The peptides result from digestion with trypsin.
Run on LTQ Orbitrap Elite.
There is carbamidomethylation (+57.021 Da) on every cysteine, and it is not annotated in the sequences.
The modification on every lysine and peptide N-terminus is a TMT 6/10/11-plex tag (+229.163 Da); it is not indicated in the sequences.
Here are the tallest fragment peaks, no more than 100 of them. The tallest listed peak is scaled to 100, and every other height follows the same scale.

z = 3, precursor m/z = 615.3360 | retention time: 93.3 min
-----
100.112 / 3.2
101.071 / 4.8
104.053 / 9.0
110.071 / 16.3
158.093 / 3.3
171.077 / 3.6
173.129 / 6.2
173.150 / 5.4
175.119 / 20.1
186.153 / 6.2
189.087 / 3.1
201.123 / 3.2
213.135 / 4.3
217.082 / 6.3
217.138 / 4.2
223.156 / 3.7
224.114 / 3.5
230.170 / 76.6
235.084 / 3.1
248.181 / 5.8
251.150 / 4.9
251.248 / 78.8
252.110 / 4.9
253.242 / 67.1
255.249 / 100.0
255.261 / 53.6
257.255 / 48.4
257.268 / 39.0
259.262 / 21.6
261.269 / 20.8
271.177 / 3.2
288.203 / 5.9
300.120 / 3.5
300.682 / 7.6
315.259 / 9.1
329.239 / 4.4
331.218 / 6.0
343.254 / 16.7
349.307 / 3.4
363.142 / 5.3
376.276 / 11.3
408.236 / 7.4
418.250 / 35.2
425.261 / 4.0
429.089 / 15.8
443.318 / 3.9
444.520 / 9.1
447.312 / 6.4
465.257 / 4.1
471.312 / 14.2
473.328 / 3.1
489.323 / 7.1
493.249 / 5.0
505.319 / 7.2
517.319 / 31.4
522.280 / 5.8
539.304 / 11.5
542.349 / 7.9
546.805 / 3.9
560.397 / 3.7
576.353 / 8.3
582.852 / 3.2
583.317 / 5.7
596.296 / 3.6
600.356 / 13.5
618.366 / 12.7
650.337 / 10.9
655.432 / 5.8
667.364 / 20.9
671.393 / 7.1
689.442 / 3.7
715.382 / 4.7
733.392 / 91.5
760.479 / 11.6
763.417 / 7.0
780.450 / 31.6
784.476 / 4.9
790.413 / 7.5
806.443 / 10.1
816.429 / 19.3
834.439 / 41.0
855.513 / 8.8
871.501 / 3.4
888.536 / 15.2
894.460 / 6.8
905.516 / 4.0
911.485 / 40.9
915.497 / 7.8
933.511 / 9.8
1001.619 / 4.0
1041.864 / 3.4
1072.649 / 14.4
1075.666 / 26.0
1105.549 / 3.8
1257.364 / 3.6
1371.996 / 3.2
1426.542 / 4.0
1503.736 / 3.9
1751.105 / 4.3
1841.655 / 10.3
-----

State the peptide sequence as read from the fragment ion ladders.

For precursor m/z 615.3360 and charge 3+: neutral mass 1842.986 Da.

For the y series, read from the C-terminus and start from water plus a proton (19.018):
y1 175.119: +156.101 = R
y2 288.203: +113.084 = L/I
y3 425.261: +137.058 = H
y4 539.304: +114.043 = N
y5 667.364: +128.060 = Q
y6 780.450: +113.086 = L/I
y7 911.485: +131.035 = M
The whole peptide (MH+) lies 932.51 above the last y ion, matching an unresolved gap

b ladder, starting at 1.007 for a proton, read from the N-terminus:
b1 331.218: +330.211 = T with the terminal +229.16
b2 418.250: +87.032 = S
b3 517.319: +99.069 = V
b4 618.366: +101.047 = T
b5 733.392: +115.026 = D
b6 834.439: +101.047 = T
b7 933.511: +99.072 = V

The peptide comes out as TSVTDTVMLQNHLR, calculated mass 1842.982 Da. These steps cannot tell L from I.

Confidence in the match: 99%
Peak identities:
m/z 733.39: b5
m/z 230.17: whole tag
m/z 834.44: b6
m/z 911.49: y7
m/z 418.25: b2
m/z 780.45: y6
m/z 517.32: b3
m/z 667.36: y5
m/z 175.12: y1
m/z 816.43: b6-H2O
m/z 110.07: imm(H)
m/z 600.36: b4-H2O
m/z 618.37: b4
m/z 539.30: y4
m/z 650.34: y5-NH3
m/z 806.44: a6
m/z 933.51: b7
m/z 104.05: imm(M)
m/z 915.50: b7-H2O
m/z 408.24: y3-NH3
m/z 489.32: a3
m/z 763.42: y6-NH3
m/z 894.46: y7-NH3
m/z 331.22: b1
m/z 288.20: y2
m/z 522.28: y4-NH3
m/z 493.25: internal-LQNH
m/z 101.07: imm(Q)
m/z 715.38: b5-H2O
m/z 213.14: y3++
m/z 425.26: y3
m/z 905.52: a7
m/z 158.09: y1-NH3
m/z 271.18: y2-NH3